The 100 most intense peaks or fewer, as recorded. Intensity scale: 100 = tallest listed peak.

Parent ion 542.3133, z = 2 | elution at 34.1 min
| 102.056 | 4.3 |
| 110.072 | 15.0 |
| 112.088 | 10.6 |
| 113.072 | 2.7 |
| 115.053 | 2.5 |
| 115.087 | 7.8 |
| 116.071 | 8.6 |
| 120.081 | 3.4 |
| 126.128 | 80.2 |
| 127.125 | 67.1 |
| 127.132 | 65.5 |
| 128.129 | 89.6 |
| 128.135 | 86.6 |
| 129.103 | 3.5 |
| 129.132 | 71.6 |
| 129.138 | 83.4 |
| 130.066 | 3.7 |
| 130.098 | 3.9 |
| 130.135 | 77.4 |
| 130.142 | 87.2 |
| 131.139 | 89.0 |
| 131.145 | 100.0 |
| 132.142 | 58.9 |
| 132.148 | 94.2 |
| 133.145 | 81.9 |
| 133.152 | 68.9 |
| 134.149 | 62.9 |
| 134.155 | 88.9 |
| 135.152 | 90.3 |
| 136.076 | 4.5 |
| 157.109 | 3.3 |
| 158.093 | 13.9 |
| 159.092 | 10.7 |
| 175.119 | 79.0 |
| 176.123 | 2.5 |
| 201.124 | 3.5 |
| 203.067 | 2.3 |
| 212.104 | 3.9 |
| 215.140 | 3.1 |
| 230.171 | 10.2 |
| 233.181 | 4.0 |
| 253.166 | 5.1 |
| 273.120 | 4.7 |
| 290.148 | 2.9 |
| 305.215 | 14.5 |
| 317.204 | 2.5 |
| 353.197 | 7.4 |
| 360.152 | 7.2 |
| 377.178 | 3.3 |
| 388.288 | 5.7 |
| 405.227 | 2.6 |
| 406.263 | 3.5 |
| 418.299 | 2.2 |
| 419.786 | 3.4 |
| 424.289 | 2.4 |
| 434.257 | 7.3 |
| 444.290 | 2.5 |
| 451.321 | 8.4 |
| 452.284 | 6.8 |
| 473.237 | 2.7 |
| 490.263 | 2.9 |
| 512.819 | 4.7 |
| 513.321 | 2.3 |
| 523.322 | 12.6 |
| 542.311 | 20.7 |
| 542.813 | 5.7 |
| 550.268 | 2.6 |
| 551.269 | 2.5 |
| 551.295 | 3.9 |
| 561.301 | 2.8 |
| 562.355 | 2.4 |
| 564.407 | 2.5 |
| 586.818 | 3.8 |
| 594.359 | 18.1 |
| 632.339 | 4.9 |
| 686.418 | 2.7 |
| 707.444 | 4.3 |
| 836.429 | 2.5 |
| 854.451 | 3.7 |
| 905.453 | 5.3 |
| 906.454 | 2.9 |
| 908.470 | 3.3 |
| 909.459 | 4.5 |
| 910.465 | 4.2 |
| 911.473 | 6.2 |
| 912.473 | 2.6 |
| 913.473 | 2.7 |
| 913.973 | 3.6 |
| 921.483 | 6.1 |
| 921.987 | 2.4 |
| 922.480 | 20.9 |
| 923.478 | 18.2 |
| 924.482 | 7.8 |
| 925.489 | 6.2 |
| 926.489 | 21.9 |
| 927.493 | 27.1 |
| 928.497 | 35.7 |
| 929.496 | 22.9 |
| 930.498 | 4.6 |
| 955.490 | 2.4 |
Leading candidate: [TMTpro]-FAALSDR
Certainty: confident, 99%
Calculated monoisotopic mass: 1082.6045 Da; Error: +7.0 ppm; Explained intensity: 81%; Bond coverage: 6 of 6; From protein: tRNA endonuclease ANKZF1 (Ankzf1, Q80UU1); Observed mass: 1082.612 Da; Stretches of unproven order: none
What each peak is: imm. R-NH3 at 112.088; imm. F at 120.081; reporter at 126.128; reporter at 127.125; reporter at 127.132; reporter at 128.129; reporter at 128.135; reporter at 129.132; reporter at 129.138; reporter at 130.135; reporter at 130.142; reporter at 131.139; reporter at 131.145; reporter at 132.142; reporter at 132.148; reporter at 133.145; reporter at 133.152; reporter at 134.149; reporter at 134.155; reporter at 135.152; y1-H2O at 157.109; y1-NH3 at 158.093; y1 at 175.119; y1 M+1 at 176.123; y2-NH3 at 273.120; y2 at 290.148; whole tag at 305.215; y3-NH3 at 360.152; y3 at 377.178; a1 at 424.289; b1 at 452.284; y4-NH3 at 473.237; y4 at 490.263; b2 at 523.322; p 2+ at 542.311; p 2+ M+1 at 542.813; y5 at 561.301; b3 at 594.359; y6 at 632.339; b4 at 707.444

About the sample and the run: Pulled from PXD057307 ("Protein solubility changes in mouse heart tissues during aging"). The sample was taken from Mus musculus. Recorded for this sample: material: heart tissue; fraction: 40. Proteins were digested with trypsin. The instrument was Q Exactive HF, and the fragmentation method was HCD.